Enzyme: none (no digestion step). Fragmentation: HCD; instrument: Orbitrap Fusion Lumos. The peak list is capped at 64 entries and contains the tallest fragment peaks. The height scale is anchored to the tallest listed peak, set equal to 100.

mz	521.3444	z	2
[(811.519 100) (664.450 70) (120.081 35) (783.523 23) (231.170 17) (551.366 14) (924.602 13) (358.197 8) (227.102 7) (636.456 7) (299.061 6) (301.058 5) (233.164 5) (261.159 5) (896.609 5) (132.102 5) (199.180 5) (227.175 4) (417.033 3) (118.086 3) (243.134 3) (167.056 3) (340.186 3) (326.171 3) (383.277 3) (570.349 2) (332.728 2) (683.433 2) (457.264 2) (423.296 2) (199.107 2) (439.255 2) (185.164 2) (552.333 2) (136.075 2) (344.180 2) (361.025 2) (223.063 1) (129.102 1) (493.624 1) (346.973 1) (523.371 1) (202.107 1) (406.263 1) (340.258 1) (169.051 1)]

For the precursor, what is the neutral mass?
Mass (neutral) 1040.674 Da, computed as (m/z − 1.00728) × 2.

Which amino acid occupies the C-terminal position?
V = valine.

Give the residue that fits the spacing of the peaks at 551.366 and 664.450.
Delta = 113.084; match: leucine or isoleucine (L/I) (residue mass 113.084).

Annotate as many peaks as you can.
118.09 -> y1+ +V, 231.17 -> y2+ +L, 383.28 -> b3+ +RLL, 551.37 -> b5+ +PA, 664.45 -> b6+ +L, 332.73 -> b6++, 811.52 -> b7+ +F, 406.26 -> b7++, 924.60 -> b8+ +L, 523.37 -> a5+, 636.46 -> a6+, 783.52 -> a7+, 896.61 -> a8+, 199.18 -> LL-CO internal, 227.18 -> LL internal, 233.16 -> LF-CO internal, 261.16 -> LF internal, 120.08 -> Imm-F

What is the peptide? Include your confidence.
RLLPALFLV
Assignment confidence: 99%

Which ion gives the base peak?
Identity of m/z 811.519: b7+ - the first 7 residues (RLLPALF), charge 1+.